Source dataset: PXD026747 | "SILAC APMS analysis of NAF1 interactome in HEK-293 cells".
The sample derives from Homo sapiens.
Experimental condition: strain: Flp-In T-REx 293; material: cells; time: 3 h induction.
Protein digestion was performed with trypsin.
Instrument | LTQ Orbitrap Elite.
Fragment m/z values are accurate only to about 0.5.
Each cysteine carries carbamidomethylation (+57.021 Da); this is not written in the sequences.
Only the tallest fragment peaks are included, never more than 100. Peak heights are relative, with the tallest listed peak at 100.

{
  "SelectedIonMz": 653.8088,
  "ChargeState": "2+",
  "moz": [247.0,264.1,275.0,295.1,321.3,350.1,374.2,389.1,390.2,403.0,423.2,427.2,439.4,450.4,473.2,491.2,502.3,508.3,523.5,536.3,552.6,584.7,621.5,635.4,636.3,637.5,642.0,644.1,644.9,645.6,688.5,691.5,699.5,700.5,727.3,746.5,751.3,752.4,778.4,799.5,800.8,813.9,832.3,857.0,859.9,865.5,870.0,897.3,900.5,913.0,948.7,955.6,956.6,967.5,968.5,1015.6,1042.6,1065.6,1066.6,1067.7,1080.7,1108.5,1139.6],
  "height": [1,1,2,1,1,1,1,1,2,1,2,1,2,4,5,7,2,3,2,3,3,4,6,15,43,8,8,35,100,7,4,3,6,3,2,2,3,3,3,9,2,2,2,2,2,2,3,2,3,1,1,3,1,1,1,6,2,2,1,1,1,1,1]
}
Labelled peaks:
y4: 450.4
y6: 636.3
y7: 799.5
y8: 900.5
y9: 1015.6
b4: 508.3
b4-NH3: 491.2
parent-H2O(2+): 644.9
y6 M+1: 637.5
First choice: QYDTYGEEGLK[Label:2H(4)] [almost certain]
Mods: a SILAC label on K11
Elemental formula: C57H79[2H]4N13O22
Explained intensity: 52%
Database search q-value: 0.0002
Organism: Homo sapiens
Stretches of unproven order: Q1-Y2, G6-E7, E8-K11